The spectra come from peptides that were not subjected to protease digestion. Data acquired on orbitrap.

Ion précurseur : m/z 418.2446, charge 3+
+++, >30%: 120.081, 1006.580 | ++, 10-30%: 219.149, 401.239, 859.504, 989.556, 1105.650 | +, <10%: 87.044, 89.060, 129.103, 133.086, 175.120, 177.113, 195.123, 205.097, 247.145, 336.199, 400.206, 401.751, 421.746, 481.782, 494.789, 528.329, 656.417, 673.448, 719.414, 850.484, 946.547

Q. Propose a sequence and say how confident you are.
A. FVFGEKIRTR
Confidence: very high, 99%
Next best: none in contention

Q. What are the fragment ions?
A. {"120.081": "imm F", "175.120": "y1", "205.097": "int. FG", "219.149": "a2", "247.145": "b2", "336.199": "y8(3+)", "401.751": "y6(2+)", "421.746": "y7-NH3(2+)", "494.789": "y8-H2O(2+)", "528.329": "y4-NH3", "656.417": "y5-NH3", "673.448": "y5", "859.504": "y7", "989.556": "y8-NH3", "1006.580": "y8", "1105.650": "y9"}